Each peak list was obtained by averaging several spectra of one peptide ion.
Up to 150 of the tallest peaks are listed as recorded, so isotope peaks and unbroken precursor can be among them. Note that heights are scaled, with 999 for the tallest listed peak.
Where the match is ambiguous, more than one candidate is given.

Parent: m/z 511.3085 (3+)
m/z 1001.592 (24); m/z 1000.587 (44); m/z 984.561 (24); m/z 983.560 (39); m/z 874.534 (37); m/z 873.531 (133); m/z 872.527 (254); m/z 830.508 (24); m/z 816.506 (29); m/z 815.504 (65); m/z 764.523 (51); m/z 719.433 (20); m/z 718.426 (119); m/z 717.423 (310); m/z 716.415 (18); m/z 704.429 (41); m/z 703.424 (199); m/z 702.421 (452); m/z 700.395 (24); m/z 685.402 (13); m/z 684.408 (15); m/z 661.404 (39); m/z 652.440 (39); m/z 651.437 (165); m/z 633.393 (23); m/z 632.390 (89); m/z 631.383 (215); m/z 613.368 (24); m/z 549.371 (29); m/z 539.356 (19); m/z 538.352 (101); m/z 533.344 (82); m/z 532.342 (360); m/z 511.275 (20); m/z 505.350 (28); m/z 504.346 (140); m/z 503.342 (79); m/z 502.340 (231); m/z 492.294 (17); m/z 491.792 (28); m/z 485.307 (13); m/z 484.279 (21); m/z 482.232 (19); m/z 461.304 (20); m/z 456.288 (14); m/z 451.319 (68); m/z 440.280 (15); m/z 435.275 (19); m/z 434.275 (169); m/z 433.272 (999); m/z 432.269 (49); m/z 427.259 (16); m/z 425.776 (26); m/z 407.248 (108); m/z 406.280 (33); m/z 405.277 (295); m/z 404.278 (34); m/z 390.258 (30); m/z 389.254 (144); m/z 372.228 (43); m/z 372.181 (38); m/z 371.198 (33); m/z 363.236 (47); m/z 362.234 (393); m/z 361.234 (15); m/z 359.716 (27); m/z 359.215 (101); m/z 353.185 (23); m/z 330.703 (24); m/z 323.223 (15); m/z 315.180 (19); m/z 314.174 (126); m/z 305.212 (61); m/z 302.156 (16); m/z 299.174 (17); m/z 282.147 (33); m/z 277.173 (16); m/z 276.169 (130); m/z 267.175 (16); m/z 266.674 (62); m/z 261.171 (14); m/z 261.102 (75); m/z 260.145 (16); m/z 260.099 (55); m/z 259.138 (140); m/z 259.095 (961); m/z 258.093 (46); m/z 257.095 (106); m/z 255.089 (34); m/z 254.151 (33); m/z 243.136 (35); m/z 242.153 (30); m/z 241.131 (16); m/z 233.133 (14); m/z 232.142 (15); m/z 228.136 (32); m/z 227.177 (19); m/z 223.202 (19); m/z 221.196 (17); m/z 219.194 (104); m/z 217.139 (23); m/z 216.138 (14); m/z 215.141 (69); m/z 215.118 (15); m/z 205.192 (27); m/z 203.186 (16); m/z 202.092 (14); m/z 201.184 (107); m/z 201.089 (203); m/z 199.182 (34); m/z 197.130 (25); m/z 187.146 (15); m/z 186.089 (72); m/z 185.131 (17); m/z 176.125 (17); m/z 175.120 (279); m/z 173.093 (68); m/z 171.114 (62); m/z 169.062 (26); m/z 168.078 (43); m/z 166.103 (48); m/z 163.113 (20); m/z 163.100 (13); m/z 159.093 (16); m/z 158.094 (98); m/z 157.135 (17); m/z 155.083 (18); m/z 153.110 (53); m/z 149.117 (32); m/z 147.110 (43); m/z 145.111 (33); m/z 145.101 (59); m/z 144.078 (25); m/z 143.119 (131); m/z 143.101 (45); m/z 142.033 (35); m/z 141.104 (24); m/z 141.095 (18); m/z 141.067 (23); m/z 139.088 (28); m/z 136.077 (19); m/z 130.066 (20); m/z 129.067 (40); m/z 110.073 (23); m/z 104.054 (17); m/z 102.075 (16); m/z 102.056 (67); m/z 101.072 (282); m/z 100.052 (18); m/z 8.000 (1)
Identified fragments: {"175.120": "y1", "276.169": "y2", "389.254": "y3", "502.340": "y4", "631.383": "y5", "702.421": "y6", "815.504": "y7", "872.527": "y8", "1000.587": "y9", "362.234": "b1", "433.272": "b2", "532.342": "b3", "717.423": "b5", "830.508": "b6", "158.094": "y1-NH3", "372.228": "y3-NH3", "485.307": "y4-NH3", "613.368": "y5-H2O", "684.408": "y6-H2O", "983.560": "y9-NH3", "491.792": "y9-H2O++", "700.395": "b5-NH3", "405.277": "a2", "504.346": "a3", "143.119": "internal AV-CO", "157.135": "internal IA-CO", "171.114": "internal AV", "173.093": "internal AE-CO", "185.131": "internal IA", "186.089": "internal QG", "187.146": "internal IT-CO", "197.130": "internal IT-H2O", "199.182": "internal LI-CO", "201.089": "internal AE", "215.141": "internal IT", "227.177": "internal LI", "228.136": "internal VQ", "242.153": "internal GIA", "243.136": "internal EL", "299.174": "internal AVQ", "314.174": "internal IAE", "371.198": "internal GIAE", "427.259": "internal IAEL", "101.072": "immonium Q", "102.056": "immonium E", "305.212": "intact tag", "102.075": "immonium Q isotope", "176.125": "y1 isotope", "202.092": "internal AE isotope", "277.173": "y2 isotope", "315.180": "internal IAE isotope", "363.236": "b1 isotope", "390.258": "y3 isotope", "406.280": "a2 isotope", "434.275": "b2 isotope", "435.275": "b2 2nd isotope", "492.294": "y9-H2O++ isotope", "503.342": "y4 isotope", "505.350": "a3 isotope", "533.344": "b3 isotope", "632.390": "y5 isotope", "633.393": "y5 2nd isotope", "685.402": "y6-H2O isotope", "703.424": "y6 isotope", "704.429": "y6 2nd isotope", "718.426": "b5 isotope", "719.433": "b5 2nd isotope", "816.506": "y7 isotope", "873.531": "y8 isotope", "874.534": "y8 2nd isotope", "984.561": "y9-NH3 isotope", "1001.592": "y9 isotope"}
ID: [iTRAQ8plex]-GAVQGIAELITR (prob. 99%)
Chemical formula: C60[13C]7H118N19[15N]O20; From protein: Cell division protein FtsZ (ftsZ, P0A9A6); Residues the ladder does not order: none

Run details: The sample derives from Escherichia coli. Peptides were fragmented with HCD.